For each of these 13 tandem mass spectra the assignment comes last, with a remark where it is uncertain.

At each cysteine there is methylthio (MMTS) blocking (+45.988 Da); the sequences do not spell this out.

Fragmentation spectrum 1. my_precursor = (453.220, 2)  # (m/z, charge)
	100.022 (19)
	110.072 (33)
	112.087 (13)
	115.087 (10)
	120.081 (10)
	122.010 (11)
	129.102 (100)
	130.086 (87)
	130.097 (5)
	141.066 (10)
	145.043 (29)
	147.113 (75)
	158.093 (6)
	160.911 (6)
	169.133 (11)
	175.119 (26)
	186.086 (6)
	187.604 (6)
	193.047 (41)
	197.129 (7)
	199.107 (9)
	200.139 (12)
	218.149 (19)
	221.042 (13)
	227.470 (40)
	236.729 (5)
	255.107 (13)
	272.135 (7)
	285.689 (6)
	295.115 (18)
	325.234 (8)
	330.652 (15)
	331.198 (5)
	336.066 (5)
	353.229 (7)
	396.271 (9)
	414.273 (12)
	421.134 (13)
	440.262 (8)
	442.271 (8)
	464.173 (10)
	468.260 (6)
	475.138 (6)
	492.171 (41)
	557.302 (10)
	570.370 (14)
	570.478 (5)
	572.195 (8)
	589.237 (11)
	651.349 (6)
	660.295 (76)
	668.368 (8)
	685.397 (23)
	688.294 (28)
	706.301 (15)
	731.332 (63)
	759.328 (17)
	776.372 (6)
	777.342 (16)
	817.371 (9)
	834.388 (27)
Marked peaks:
147.113,y1
218.149,y2
414.273,y4
570.370,y5
285.689,y5++
685.397,y6
834.388,y7
221.042,b2
336.066,b3
492.171,b4
295.115,b5++
688.294,b6
759.328,b7
129.102,y1-H2O
130.086,y1-NH3
200.139,y2-H2O
668.368,y6-NH3
817.371,y7-NH3
475.138,b4-NH3
572.195,b5-NH3
193.047,a2
464.173,a4
660.295,a6
731.332,a7
353.229,RPV internal
421.134,CDR internal
468.260,DRPV internal
112.087,imm(R-NH3)
Peptide call: ACDRPVAK
Estimated confidence: very high, 99%

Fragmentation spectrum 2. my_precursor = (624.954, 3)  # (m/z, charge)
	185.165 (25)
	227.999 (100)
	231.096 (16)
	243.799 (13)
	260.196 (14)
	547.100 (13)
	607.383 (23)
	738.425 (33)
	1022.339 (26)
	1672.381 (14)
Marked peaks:
260.196,y2
607.383,y5
738.425,y6
231.096,b2
1022.339,b8
Peptide call: TECNHYNNIMALYLK
Estimated confidence: high, 90%

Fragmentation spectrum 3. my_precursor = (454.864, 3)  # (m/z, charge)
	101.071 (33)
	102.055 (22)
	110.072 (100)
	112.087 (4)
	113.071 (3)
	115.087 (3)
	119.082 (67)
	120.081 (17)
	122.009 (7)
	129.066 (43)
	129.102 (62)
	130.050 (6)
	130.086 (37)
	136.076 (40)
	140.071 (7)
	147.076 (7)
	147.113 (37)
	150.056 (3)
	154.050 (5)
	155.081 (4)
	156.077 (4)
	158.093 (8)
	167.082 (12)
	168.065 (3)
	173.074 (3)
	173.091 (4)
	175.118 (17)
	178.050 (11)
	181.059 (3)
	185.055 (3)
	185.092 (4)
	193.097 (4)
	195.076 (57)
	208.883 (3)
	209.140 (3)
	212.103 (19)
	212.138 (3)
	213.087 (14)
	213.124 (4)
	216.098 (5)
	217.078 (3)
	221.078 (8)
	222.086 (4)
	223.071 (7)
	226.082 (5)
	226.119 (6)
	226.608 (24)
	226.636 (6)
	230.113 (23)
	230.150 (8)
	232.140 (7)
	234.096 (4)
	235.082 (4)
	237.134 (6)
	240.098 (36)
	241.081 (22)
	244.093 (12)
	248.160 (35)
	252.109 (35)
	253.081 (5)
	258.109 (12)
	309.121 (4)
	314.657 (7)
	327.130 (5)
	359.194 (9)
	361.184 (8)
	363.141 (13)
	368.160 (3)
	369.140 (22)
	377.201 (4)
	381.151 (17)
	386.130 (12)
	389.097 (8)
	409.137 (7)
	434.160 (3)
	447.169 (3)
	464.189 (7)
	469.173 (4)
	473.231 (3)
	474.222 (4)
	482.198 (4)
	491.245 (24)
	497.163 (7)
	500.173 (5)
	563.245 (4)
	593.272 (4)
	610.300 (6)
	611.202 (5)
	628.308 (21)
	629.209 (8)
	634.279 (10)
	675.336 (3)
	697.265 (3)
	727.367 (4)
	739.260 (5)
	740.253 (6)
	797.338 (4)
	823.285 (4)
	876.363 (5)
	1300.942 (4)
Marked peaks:
147.113,y1
248.160,y2
377.201,y3
491.245,y4
628.308,y5
314.657,y5++
727.367,y6
876.363,y7
230.113,b2
129.102,y1-H2O
130.086,y1-NH3
230.150,y2-H2O
359.194,y3-H2O
473.231,y4-H2O
474.222,y4-NH3
610.300,y5-H2O
212.103,b2-H2O
213.087,b2-NH3
363.141,HNE-H2O internal
381.151,HNE internal
386.130,CVH internal
482.198,HNET internal
500.173,CVHN internal
101.071,imm(Q)
102.055,imm(E)
110.072,imm(H)
Peptide call: TQEQCVHNETK
Estimated confidence: very high, 99%

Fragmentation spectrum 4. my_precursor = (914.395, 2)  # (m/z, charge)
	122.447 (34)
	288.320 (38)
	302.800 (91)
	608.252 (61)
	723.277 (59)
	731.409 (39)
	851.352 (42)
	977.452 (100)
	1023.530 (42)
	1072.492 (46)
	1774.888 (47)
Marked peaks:
731.409,y6
977.452,y8
608.252,b5
723.277,b6
851.352,b7
Peptide call: TDDYLDQPCLETVNR
Estimated confidence: high, 90%

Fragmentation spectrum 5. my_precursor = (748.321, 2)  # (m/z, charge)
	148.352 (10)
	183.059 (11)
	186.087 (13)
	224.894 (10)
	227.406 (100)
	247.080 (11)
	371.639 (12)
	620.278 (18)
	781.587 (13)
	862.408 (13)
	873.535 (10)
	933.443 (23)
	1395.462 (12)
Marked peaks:
620.278,y5
862.408,y7
933.443,y8
186.087,b2
Peptide call: NADCLAELNEAMR
Estimated confidence: high, 90%

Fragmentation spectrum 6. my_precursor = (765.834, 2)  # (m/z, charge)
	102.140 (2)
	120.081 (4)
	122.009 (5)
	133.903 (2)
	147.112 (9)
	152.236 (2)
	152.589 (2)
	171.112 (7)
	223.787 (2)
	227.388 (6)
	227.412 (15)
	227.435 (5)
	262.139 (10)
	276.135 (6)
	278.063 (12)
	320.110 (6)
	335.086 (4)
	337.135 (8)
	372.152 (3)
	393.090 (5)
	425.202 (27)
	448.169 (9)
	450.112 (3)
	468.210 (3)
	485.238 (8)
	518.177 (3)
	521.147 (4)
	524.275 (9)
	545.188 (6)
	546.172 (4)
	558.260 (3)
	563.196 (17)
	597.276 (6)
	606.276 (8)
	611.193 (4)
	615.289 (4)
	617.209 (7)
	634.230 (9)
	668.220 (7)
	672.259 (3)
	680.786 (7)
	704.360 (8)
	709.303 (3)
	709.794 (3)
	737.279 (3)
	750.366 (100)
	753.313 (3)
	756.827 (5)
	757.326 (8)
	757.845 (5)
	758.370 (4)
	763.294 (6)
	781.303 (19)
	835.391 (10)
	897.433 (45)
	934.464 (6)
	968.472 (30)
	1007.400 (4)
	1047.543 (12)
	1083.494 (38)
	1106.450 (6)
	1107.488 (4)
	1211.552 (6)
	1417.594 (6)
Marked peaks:
147.112,y1
262.139,y2
425.202,y3
524.275,y4
750.366,y6
897.433,y7
968.472,y8
1083.494,y9
1211.552,y10
606.276,y10++
680.786,y11++
1417.594,y12
709.303,y12++
171.112,b2
320.110,b3
448.169,b4
563.196,b5
634.230,b6
781.303,b7
1007.400,b9
1106.450,b10
597.276,y10-H2O++
672.259,y11-NH3++
545.188,b5-H2O
546.172,b5-NH3
617.209,b6-NH3
763.294,b7-H2O
756.827,precursor-H2O++
757.326,precursor-NH3++
278.063,CQ internal
335.086,GCQ internal
393.090,CQD internal
450.112,GCQD internal
120.081,imm(F)
Peptide call: LGCQDAFPEVYDK
Estimated confidence: very high, 99%

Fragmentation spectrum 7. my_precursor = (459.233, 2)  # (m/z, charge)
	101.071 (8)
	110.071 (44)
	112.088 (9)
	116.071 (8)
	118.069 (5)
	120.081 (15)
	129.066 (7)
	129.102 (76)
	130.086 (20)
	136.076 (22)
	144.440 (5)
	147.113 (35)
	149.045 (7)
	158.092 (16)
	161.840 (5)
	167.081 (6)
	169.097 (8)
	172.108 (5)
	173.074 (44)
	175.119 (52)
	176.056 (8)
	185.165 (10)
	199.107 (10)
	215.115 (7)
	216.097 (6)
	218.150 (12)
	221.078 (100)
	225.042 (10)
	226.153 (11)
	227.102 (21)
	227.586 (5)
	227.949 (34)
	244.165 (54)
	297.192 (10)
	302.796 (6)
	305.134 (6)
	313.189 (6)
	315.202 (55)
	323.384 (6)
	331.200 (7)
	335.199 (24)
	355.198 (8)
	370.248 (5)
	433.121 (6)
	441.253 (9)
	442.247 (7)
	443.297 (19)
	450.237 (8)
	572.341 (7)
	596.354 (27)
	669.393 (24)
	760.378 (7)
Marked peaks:
147.113,y1
218.150,y2
315.202,y3
443.297,y4
572.341,y5
669.393,y6
335.199,y6++
129.102,y1-H2O
130.086,y1-NH3
297.192,y3-H2O
221.078,a2
355.198,PEK internal
Peptide call: CVPEKPAK
Estimated confidence: very high, 99%

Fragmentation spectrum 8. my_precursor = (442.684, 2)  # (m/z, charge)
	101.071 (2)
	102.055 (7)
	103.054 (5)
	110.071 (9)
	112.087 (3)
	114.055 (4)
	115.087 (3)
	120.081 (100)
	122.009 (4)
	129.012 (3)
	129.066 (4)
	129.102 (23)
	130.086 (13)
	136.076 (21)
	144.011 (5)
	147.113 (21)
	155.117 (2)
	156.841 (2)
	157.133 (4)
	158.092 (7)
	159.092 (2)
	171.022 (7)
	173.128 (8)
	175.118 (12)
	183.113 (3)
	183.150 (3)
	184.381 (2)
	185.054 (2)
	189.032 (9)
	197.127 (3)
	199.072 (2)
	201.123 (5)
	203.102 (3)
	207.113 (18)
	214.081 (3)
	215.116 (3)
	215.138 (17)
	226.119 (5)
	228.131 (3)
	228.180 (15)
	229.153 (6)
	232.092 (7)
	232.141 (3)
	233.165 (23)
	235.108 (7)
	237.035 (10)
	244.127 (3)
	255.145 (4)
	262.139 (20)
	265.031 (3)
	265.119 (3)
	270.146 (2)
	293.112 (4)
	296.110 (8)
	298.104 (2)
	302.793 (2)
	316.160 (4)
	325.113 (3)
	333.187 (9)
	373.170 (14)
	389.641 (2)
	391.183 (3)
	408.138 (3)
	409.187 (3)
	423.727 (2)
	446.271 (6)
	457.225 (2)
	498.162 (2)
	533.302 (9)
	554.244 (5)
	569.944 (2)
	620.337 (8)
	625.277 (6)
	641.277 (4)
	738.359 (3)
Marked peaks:
175.118,y1
232.141,y2
333.187,y3
446.271,y4
533.302,y5
620.337,y6
265.031,b2
158.092,y1-NH3
215.116,y2-NH3
316.160,y3-NH3
237.035,a2
112.087,imm(R-NH3)
Peptide call: DCSSLTGR
Estimated confidence: high, 90%

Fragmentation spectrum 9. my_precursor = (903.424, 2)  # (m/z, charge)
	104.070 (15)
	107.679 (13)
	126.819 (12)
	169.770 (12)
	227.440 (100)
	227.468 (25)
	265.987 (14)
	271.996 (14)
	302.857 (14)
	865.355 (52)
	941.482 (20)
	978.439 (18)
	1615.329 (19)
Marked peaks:
865.355,y7
978.439,y8
941.482,b9
Peptide call: ENEITGALLPCLDESR
Estimated confidence: low, 60%

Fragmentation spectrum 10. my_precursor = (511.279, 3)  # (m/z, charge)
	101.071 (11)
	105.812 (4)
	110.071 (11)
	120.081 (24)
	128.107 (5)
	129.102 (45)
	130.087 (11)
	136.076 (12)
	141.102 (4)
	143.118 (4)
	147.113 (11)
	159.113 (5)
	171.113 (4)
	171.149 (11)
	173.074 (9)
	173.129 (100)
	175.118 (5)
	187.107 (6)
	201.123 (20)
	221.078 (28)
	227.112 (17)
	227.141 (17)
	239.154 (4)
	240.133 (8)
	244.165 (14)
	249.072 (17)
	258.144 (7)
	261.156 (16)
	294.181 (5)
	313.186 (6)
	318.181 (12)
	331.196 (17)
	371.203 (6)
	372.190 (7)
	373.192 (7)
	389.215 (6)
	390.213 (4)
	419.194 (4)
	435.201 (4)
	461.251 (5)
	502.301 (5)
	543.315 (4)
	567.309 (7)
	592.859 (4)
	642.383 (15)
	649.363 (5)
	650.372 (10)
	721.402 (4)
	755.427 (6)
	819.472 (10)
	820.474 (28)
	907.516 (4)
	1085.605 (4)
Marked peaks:
147.113,y1
331.196,y3
642.383,y6
1085.605,y10
543.315,y10++
592.859,y11++
249.072,b2
129.102,y1-H2O
130.087,y1-NH3
313.186,y3-H2O
221.078,a2
Peptide call: VCVVSVEKPTLPSK
Estimated confidence: high, 90%

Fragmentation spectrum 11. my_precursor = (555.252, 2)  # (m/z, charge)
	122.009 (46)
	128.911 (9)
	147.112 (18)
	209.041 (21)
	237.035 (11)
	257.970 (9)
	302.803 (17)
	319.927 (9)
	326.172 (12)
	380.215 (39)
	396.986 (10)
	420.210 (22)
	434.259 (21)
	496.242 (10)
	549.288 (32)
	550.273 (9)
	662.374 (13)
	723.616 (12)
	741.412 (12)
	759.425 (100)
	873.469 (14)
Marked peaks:
147.112,y1
434.259,y4
549.288,y5
662.374,y6
759.425,y7
380.215,y7++
873.469,y8
237.035,b2
741.412,y7-H2O
122.009,a1
209.041,a2
326.172,PLD internal
Peptide call: CSNPLDTSVK
Estimated confidence: very high, 99%

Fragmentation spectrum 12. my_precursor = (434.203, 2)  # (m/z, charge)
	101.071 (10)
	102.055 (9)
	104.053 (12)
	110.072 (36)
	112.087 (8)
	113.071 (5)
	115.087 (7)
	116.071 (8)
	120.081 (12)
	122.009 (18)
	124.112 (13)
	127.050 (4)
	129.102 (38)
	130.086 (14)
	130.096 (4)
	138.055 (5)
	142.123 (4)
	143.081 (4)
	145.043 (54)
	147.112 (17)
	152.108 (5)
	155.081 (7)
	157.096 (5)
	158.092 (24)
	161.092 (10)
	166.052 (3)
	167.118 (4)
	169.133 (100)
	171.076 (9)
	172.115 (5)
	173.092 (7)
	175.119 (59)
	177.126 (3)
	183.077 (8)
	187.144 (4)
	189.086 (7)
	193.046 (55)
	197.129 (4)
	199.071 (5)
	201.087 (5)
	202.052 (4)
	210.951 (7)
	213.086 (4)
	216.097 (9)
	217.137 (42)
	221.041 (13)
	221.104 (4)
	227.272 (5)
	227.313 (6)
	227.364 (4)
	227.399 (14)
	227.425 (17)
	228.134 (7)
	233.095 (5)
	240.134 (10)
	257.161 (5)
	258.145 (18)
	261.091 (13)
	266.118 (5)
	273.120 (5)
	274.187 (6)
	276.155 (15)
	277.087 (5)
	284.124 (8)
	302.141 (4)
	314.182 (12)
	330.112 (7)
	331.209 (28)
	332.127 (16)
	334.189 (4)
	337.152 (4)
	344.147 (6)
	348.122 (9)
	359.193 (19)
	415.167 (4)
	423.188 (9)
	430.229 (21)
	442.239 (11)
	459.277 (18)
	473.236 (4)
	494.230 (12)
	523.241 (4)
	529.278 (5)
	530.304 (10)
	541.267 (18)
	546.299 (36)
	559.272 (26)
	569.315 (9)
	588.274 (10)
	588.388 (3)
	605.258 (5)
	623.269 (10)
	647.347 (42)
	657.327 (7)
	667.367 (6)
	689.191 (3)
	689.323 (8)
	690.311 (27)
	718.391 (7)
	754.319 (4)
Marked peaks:
147.112,y1
276.155,y2
423.188,y3
494.230,y4
623.269,y5
754.319,y6
129.102,y1-H2O
130.086,y1-NH3
258.145,y2-H2O
359.193,y3-CH4SO
430.229,y4-CH4SO
559.272,y5-CH4SO
605.258,y5-H2O
690.311,y6-CH4SO
217.137,a2
102.055,imm(E)
104.053,imm(M)
Peptide call: IMEAM[Oxidation]EK
Estimated confidence: high, 90%

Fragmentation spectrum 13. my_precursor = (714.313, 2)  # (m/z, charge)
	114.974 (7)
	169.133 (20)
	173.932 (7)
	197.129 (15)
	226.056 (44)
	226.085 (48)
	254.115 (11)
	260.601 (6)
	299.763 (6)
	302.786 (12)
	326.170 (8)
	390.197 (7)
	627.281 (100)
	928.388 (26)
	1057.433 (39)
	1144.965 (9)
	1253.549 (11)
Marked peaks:
390.197,y3
928.388,y7
1057.433,y8
1253.549,y10
627.281,y10++
254.115,b3-H2O
169.133,PV-CO internal
197.129,PV internal
326.170,PVE internal
Peptide call: SSPVEFECINEK
Estimated confidence: high, 90%

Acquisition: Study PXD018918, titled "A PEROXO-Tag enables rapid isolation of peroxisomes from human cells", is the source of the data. Source species: Homo sapiens. The sample: strain: HEK293T; material: whole-cell lysate; extract: none (whole-cell digest); pool: Control-PEROXO and HA-PEROXO cells combined, high pH fractionated. Protease: trypsin. MS used: Q Exactive HF-X.